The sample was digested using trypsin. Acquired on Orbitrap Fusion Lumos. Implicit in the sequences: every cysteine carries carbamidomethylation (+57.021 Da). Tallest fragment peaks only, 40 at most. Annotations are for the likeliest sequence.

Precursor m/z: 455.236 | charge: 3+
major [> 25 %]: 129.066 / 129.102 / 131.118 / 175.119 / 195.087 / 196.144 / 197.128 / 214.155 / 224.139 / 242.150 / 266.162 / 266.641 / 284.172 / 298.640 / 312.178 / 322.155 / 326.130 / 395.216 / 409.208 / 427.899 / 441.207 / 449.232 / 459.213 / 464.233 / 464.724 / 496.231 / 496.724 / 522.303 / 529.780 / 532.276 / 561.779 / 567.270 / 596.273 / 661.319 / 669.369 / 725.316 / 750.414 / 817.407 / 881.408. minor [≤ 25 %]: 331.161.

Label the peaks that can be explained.
175.119 -> y1, 214.155 -> a2, 224.139 -> b2-H2O, 242.150 -> b2, 266.641 -> y4-CH4SO++, 298.640 -> y4++, 312.178 -> y2, 395.216 -> y3-CH4SO, 409.208 -> y7-CH4SO++, 441.207 -> y7++, 449.232 -> precursor-H2O+++, 459.213 -> y3, 496.231 -> y8-H2O++, 496.724 -> y8-NH3++, 522.303 -> b5-H2O, 529.780 -> y9-CH4SO++, 532.276 -> y4-CH4SO, 561.779 -> y9++, 596.273 -> y4, 661.319 -> y5-CH4SO, 725.316 -> y5, 750.414 -> b7-H2O, 817.407 -> y7-CH4SO, 881.408 -> y7

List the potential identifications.
QILQGVEHM(ox)HR
Match confidence: secure

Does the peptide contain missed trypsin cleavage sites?
Zero missed sites.